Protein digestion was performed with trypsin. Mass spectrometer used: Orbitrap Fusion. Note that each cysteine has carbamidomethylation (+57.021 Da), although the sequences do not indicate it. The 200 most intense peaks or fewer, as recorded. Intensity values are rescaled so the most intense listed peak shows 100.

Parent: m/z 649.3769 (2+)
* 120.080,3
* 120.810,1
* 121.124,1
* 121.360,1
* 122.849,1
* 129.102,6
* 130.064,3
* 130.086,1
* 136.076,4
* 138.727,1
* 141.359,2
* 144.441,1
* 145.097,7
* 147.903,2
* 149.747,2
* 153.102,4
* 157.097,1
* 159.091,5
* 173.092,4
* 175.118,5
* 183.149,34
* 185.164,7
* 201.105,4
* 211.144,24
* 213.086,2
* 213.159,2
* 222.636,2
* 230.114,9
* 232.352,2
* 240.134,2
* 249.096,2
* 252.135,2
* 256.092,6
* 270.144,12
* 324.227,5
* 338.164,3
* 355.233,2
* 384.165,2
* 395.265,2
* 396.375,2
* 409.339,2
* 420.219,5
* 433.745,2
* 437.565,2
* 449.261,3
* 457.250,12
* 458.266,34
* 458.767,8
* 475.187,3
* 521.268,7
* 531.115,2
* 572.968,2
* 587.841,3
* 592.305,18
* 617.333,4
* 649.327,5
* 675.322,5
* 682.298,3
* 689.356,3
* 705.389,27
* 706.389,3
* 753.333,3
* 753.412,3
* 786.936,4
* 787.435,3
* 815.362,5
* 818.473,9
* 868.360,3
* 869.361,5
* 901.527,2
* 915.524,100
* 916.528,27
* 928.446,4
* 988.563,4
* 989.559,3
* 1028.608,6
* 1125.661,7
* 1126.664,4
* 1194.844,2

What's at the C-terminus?
Arginine, R.

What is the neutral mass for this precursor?
From (m/z − 1.00728) × 2 we get 1296.739 Da.

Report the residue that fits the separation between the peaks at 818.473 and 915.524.
Delta = 97.051; match: proline (P) (residue mass 97.053).

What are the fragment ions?
y1 175.118, y4 420.219, y5 521.268, y6 592.305, y7 705.389, y8 818.473, y9 915.524, y9 2+ 458.266, y10 1028.608, y11 1125.661, b2 173.092, b3 270.144, y9-H2O 2+ 449.261, b3-H2O 252.135, a2 145.097, internal PL-CO 183.149, internal PL 211.144, internal ATG 230.114, internal LPL 324.227, internal PLLA 395.265, y9 2+ M+1 458.767, y7 M+1 706.389, y9 M+1 916.528, y11 M+1 1126.664

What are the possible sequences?
1) TAPLPLLATGTSR [99%]

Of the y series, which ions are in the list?
y1, y4, y5, y6, y7, y8, y9, y10 and y11.